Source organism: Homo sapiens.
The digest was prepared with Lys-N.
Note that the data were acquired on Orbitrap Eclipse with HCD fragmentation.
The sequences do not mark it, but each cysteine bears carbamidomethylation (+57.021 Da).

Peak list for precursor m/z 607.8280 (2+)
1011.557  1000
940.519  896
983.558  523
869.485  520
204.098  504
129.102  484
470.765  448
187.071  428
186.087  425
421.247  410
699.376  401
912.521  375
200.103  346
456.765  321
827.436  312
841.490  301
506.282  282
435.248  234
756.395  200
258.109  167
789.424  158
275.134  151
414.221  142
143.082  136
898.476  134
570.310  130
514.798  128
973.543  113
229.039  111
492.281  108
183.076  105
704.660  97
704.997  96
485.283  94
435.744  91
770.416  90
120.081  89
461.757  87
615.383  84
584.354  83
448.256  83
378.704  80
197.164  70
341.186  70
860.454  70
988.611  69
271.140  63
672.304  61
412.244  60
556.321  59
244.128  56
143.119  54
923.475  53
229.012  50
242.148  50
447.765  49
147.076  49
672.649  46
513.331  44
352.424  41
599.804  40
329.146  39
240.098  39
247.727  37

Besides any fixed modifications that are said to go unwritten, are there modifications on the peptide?
Yes, report deamidation on N6.

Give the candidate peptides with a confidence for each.
KRAEVN[+0.9840]GLAAQG
Confidence in the match: 0.99

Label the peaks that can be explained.
* 143.082 = AA internal
* 186.087 = y2-H2O
* 187.071 = y2-NH3
* 200.103 = AQ internal
* 204.098 = y2
* 242.148 = GLA internal
* 258.109 = y3-NH3
* 271.140 = AAQ internal
* 275.134 = y3
* 329.146 = y4-NH3
* 341.186 = b6-H2O++
* 378.704 = b7++
* 435.248 = b8++
* 461.757 = b9-H2O++
* 470.765 = b9++
* 485.283 = b4
* 506.282 = b10++
* 570.310 = b11++
* 584.354 = b5
* 699.376 = b6
* 756.395 = b7
* 841.490 = a8
* 869.485 = b8
* 912.521 = a9
* 940.519 = b9
* 983.558 = a10
* 1011.557 = b10

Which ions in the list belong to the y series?
y2 and y3.

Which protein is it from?
Fructose-bisphosphate aldolase C (ALDOC, P09972), residues 330 to 341.

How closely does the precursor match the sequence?
The m/z should be 607.8280 in theory, so the error is 0.0 ppm.